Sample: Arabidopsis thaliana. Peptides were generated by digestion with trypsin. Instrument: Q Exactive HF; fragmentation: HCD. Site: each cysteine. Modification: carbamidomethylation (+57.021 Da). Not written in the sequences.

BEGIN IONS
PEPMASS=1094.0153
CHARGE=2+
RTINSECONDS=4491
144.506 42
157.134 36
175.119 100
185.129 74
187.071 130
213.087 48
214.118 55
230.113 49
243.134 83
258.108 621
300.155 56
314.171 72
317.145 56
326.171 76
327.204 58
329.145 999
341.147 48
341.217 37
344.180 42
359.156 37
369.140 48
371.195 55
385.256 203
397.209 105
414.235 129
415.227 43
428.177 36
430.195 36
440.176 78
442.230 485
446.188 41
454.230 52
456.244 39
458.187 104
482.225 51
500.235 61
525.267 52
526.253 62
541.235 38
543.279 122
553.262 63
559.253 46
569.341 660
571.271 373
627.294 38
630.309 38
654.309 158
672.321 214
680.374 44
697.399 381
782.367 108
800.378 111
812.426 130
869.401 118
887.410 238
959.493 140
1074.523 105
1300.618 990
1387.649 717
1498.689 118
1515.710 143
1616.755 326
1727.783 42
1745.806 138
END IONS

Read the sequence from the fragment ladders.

Converting the precursor at m/z 1094.0153 (2+) to neutral mass gives 2186.016 Da.

y series, C-terminal residue first, counted from water plus a proton (19.018):
y1 175.119: +156.101 = R
y3 385.256: +210.137 = a gap, perhaps L/I + P
y5 569.341: +184.085 = a gap, perhaps P + S
y6 697.399: +128.058 = Q
y7 812.426: +115.027 = D
y8 959.493: +147.067 = F
y9 1074.523: +115.030 = D
y11 1300.618: +226.095 = a gap, perhaps E + P
y12 1387.649: +87.031 = S
y13 1515.710: +128.061 = Q
y14 1616.755: +101.045 = T
y15 1745.806: +129.051 = E
Difference between MH+ and the last y ion: 441.22 = a stretch that the mass alone does not identify

Beginning at a proton (1.007), read the b ions from the N-terminus:
b 187.071: +186.064 = a gap, perhaps W, or A + D, or E + G
b 258.108: +71.037 = A
b 329.145: +71.037 = A
b 442.230: +113.085 = L/I
b 571.271: +129.041 = E
b 672.321: +101.050 = T
b 800.378: +128.057 = Q
b 887.410: +87.032 = S

The steps fix [gap 186.064]AALETQS[gap 226.095]DFDQ[gap 184.085][gap 210.137]R, where a mass stands for residues that they leave open. L stands for leucine or isoleucine, which have the same mass.

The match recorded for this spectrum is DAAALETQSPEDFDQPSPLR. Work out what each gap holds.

- DA: calculated 186.064, observed 186.064
- PE: calculated 226.095, observed 226.095
- PS: calculated 184.085, observed 184.085
- PL: calculated 210.137, observed 210.137
Its calculated mass is 2186.013 Da, and the precursor gives 2186.016.

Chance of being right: 99%
Explained peaks: 175.119 = y(1)+, 385.256 = y(3)+, 569.341 = y(5)+, 697.399 = y(6)+, 812.426 = y(7)+, 959.493 = y(8)+, 1074.523 = y(9)+, 1300.618 = y(11)+, 1387.649 = y(12)+, 1515.710 = y(13)+, 1616.755 = y(14)+, 1745.806 = y(15)+, 187.071 = b(2)+, 258.108 = b(3)+, 329.145 = b(4)+, 442.230 = b(5)+, 571.271 = b(6)+, 672.321 = b(7)+, 800.378 = b(8)+, 887.410 = b(9)+, 680.374 = y(6)-NH3+, 1498.689 = y(13)-NH3+, 1727.783 = y(15)-H2O+, 553.262 = b(6)-H2O+, 654.309 = b(7)-H2O+, 782.367 = b(8)-H2O+, 869.401 = b(9)-H2O+, 230.113 = a(3)+, 414.235 = a(5)+, 543.279 = a(6)+, 157.134 = internal AL-CO, 185.129 = internal AL, 214.118 = internal AAA, 243.134 = internal LE, 314.171 = internal ALE, 317.145 = internal TQS, 326.171 = internal LET-H2O, 327.204 = internal AAAL, 341.147 = internal DQP, 344.180 = internal LET, 359.156 = internal ETQ, 428.177 = internal DQPS, 446.188 = internal ETQS